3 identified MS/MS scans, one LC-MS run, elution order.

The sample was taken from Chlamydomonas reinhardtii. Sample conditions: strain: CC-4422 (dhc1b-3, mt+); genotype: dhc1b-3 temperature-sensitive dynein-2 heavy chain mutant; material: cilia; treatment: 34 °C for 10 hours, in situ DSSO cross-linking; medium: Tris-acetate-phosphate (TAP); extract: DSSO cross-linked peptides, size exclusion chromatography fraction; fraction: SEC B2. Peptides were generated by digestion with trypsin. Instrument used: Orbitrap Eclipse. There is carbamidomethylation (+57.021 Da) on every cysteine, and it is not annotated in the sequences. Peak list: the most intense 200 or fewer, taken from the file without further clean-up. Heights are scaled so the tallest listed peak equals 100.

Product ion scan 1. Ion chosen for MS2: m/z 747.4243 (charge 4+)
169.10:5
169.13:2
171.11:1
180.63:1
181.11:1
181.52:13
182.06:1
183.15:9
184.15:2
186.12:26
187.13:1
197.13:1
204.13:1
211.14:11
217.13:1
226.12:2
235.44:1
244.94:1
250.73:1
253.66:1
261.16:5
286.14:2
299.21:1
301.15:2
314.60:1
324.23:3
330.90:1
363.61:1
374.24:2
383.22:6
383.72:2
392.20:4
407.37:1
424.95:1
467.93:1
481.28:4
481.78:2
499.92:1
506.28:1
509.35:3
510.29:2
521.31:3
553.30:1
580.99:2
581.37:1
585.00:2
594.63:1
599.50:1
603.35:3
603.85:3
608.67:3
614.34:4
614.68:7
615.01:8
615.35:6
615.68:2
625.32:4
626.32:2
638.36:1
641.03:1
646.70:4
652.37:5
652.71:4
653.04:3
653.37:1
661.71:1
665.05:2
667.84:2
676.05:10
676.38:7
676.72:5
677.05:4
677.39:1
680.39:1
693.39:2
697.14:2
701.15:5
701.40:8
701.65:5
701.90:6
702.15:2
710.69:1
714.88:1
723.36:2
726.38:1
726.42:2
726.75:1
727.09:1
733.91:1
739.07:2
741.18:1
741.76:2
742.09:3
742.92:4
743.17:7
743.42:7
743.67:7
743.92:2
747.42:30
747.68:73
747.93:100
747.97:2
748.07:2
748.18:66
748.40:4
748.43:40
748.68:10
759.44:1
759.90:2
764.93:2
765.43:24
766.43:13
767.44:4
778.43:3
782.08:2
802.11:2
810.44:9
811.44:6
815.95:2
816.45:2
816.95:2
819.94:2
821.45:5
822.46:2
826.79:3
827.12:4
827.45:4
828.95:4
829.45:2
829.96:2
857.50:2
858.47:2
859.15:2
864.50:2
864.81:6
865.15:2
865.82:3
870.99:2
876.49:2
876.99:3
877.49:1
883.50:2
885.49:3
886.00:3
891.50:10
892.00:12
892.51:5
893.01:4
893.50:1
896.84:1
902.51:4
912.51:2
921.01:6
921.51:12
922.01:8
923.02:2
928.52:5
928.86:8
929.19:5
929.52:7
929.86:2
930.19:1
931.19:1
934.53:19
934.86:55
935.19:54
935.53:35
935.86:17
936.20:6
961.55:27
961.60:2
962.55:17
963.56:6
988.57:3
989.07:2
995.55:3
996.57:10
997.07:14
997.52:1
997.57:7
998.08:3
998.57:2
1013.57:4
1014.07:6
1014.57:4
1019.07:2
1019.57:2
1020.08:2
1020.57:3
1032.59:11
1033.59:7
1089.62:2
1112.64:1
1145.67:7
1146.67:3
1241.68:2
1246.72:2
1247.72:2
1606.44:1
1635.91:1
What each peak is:
169.10 → b(2)-NH3
169.13 → internal PV-CO
171.11 → internal LG
183.15 → internal PL-CO
184.15 → internal PL-CO 13C
186.12 → b(2)
187.13 → b(2) 13C
197.13 → internal PV
204.13 → y(2)
211.14 → internal PL
261.16 → y(3)
301.15 → internal DGK
324.23 → internal PLL
374.24 → y(4)
383.22 → y(7)++
383.72 → y(7)++ 13C
392.20 → internal PFF
481.28 → y(9)++
481.78 → y(9)++ 13C
509.35 → b(5)
510.29 → internal PLLGE
521.31 → y(5)
580.99 → b(17)+++
603.35 → b(12)++
603.85 → b(12)++ 13C
614.68 → b(18)+++
615.01 → b(18)+++ 13C
615.35 → b(18)+++ 13C2
615.68 → b(18)+++ 13C3
625.32 → internal PLLGED
626.32 → internal PLLGED 13C
652.37 → b(19)+++
652.71 → b(19)+++ 13C
653.04 → b(19)+++ 13C2
653.37 → b(19)+++ 13C3
676.05 → b(20)+++
676.38 → b(20)+++ 13C
676.72 → b(20)+++ 13C2
677.05 → b(20)+++ 13C3
701.15 → y(27)++++
701.40 → y(27)++++ 13C
701.65 → y(27)++++ 13C2
701.90 → y(27)++++ 13C3
726.42 → y(21)+++
726.75 → y(21)+++ 13C
727.09 → y(21)+++ 13C2
742.92 → precursor-H2O++++
743.17 → precursor-NH3++++
743.42 → precursor-NH3++++ 13C
743.67 → precursor-NH3++++ 13C2
743.92 → precursor-NH3++++ 13C3
747.42 → precursor++++
747.68 → precursor++++ 13C
747.93 → precursor++++ 13C2
748.18 → precursor++++ 13C3
765.43 → y(7)
766.43 → y(7) 13C
767.44 → y(7) 13C2
810.44 → b(8)
811.44 → b(8) 13C
826.79 → y(24)+++
827.12 → y(24)+++ 13C
827.45 → y(24)+++ 13C2
864.50 → y(8)
870.99 → b(17)++
891.50 → y(17)++
892.00 → y(17)++ 13C
892.51 → y(17)++ 13C2
893.01 → y(17)++ 13C3
912.51 → b(18)-H2O++
921.51 → b(18)++
922.01 → b(18)++ 13C
928.52 → b(27)+++
928.86 → b(27)+++ 13C
929.19 → b(27)+++ 13C2
929.52 → b(27)+++ 13C3
934.53 → y(27)+++
934.86 → y(27)+++ 13C
935.19 → y(27)+++ 13C2
935.53 → y(27)+++ 13C3
961.55 → y(9)
962.55 → y(9) 13C
963.56 → y(9) 13C2
995.55 → b(10)
996.57 → y(19)++
997.07 → y(19)++ 13C
997.57 → y(19)++ 13C2
998.08 → y(19)++ 13C3
1013.57 → b(20)++
1014.07 → b(20)++ 13C
1014.57 → b(20)++ 13C2
1032.59 → y(10)
1033.59 → y(10) 13C
1145.67 → y(11)
1146.67 → y(11) 13C
1246.72 → y(12)
1247.72 → y(12) 13C
Proposed peptides:
  GKPLLGEDGKPLPLTSHTLAPVPFFIGGK (prob. 99%)
Mods: none; Precursor error: -0.4 ppm; Backbone bonds with an ion: 15 of 28; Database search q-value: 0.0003; Residues whose order the peaks leave open: G1-K2, P3-L5, G6-D8, G9-K10, P11-L12, P13-H17, P23-F24, G28-K29

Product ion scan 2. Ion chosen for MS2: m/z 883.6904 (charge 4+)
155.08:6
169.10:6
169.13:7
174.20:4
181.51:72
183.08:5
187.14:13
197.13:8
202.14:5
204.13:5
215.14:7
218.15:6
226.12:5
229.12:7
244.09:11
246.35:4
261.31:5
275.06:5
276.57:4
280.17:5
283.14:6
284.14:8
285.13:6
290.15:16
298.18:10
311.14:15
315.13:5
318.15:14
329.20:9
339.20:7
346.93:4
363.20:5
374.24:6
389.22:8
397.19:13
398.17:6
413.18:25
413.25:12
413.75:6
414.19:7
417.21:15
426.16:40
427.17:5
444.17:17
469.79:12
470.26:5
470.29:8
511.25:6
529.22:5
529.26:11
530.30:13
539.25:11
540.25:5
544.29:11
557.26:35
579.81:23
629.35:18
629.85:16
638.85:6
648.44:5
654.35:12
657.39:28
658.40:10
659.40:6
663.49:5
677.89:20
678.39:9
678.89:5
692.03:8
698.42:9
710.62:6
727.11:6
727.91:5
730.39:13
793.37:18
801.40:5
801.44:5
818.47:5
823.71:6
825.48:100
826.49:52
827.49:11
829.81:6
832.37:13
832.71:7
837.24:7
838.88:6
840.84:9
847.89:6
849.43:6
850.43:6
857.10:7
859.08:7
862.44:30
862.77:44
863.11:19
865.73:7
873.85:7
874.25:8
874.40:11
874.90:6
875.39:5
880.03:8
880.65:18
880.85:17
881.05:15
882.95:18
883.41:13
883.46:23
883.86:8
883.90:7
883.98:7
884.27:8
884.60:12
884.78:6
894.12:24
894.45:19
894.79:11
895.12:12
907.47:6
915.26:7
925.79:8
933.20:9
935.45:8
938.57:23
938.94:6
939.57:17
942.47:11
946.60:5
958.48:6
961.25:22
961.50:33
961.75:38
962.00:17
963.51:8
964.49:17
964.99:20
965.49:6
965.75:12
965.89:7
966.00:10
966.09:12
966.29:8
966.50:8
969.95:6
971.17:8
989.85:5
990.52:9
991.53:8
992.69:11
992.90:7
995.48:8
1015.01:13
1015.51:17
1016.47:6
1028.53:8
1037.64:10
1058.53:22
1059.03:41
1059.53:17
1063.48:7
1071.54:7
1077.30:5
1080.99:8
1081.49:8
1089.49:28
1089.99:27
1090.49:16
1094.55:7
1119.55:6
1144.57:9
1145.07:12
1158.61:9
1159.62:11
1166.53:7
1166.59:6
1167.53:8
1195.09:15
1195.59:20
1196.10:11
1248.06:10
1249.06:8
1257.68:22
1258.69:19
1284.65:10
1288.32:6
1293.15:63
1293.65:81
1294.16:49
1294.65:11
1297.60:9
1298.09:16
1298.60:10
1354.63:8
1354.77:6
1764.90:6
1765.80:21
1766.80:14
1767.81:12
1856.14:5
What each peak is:
187.14 → a(2)
197.13 → b(2)-H2O
215.14 → b(2)
218.15 → y(2)
226.12 → internal APG
315.13 → internal NEA
318.15 → internal PGY
329.20 → y(7)++
339.20 → internal PGAL
413.18 → internal PWE
413.25 → y(9)++
413.75 → y(9)++ 13C
414.19 → internal PWE 13C
417.21 → internal PGYV
444.17 → internal ENEA
469.79 → y(10)++
470.29 → y(10)++ 13C
530.30 → internal PGYVL
657.39 → y(7)
658.40 → y(7) 13C
659.40 → y(7) 13C2
677.89 → y(14)++
678.39 → y(14)++ 13C
678.89 → y(14)++ 13C2
825.48 → y(9)
826.49 → y(9) 13C
827.49 → y(9) 13C2
838.88 → b(15)-H2O++
847.89 → b(15)++
874.40 → b(16)-H2O++
874.90 → b(16)-H2O++ 13C
938.57 → y(10)
939.57 → y(10) 13C
961.50 → y(19)-NH3++
962.00 → y(19)-NH3++ 13C
1037.64 → y(11)
1089.49 → b(19)++
1089.99 → b(19)++ 13C
1090.49 → b(19)++ 13C2
1166.53 → b(21)++
1248.06 → b(22)++
1297.60 → b(23)++
1298.09 → b(23)++ 13C
1298.60 → b(23)++ 13C2
1354.77 → y(14)
1765.80 → b(16)
1766.80 → b(16) 13C
1767.81 → b(16) 13C2
Proposed peptides:
  TIGTQSDYRENEAQTAPWEPGYVLPAPGALTAK (prob. 90%)
Mods: none; Precursor error: +0.2 ppm; Backbone bonds with an ion: 10 of 32; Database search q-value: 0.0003; Residues whose order the peaks leave open: T1-I2, G3-T15, P17-E19, P20-G21, P25-A26, P27-T31, A32-K33

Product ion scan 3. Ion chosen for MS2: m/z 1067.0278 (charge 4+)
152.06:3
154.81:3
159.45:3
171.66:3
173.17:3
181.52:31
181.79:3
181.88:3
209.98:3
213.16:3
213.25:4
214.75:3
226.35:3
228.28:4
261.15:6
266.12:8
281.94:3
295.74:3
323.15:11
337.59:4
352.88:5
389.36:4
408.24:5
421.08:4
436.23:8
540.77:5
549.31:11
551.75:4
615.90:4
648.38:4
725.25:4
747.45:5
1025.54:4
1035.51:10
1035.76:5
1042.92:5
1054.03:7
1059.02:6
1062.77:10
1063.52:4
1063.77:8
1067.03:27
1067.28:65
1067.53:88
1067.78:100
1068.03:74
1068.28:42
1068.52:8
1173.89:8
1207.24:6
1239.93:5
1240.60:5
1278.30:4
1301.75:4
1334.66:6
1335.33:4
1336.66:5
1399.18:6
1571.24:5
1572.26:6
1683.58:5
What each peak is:
261.15 → y(2)
266.12 → b(3)
323.15 → b(4)
408.24 → a(5)
436.23 → b(5)
540.77 → y(9)++
549.31 → b(6)
648.38 → b(7)
747.45 → b(8)
1025.54 → b(10)
1054.03 → y(17)++
1062.77 → precursor-NH3++++
1063.52 → y(9)-NH3
1067.03 → precursor++++
1067.28 → precursor++++ 13C
1067.53 → precursor++++ 13C2
1067.78 → precursor++++ 13C3
1334.66 → y(22)++
1399.18 → y(23)++
1571.24 → y(26)++
Proposed peptides:
  GAHGIIVVYDVTDQESFNNVKQWLNEIDRYASENVNK (prob. 90%)
Mods: none; Precursor error: -0.1 ppm; Backbone bonds with an ion: 13 of 36; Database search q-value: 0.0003; Source protein: GTP-binding protein YPTC1 (YPTC1, Q39571); Residues: 80-116; Protein's organism: Chlamydomonas reinhardtii; Residues whose order the peaks leave open: G1-H3, Y9-D10, T12-Q14, S16-V20, K21-D28, R29-V35, N36-K37